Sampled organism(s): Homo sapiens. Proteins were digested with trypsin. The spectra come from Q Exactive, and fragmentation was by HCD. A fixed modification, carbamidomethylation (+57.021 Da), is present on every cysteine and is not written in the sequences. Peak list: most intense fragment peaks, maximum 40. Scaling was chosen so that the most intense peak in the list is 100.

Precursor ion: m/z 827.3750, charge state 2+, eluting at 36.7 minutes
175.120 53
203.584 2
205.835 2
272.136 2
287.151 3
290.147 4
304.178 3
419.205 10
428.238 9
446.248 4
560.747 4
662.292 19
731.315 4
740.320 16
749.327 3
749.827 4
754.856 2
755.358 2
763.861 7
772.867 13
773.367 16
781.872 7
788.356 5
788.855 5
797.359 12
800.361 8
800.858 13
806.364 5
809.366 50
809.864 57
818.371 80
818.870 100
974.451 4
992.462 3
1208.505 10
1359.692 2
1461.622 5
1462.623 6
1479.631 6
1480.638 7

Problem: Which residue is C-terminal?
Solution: The residue is arginine (R).

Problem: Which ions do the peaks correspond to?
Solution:
175.120,y1
290.147,y2
446.248,y3
992.462,y8
304.178,b2
419.205,b3
662.292,b5
1208.505,b10
1479.631,b12
740.320,b12++
272.136,y2-H2O
428.238,y3-H2O
974.451,y8-H2O
287.151,b2-NH3
1461.622,b12-H2O
731.315,b12-H2O++
818.371,precursor-H2O++
818.870,precursor-NH3++
1462.623,b12-H2O M+1
1480.638,b12 M+1

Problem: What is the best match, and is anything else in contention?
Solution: FRDQDLASCDRDR
Estimated probability: 0.99

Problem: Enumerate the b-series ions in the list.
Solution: b2, b3, b5, b10 and b12.

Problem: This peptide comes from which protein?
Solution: Putative RNA-binding protein Luc7-like 2 (LUC7L2, Q9Y383), residues 340 to 352.

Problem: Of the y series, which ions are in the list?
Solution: y1, y2, y3 and y8.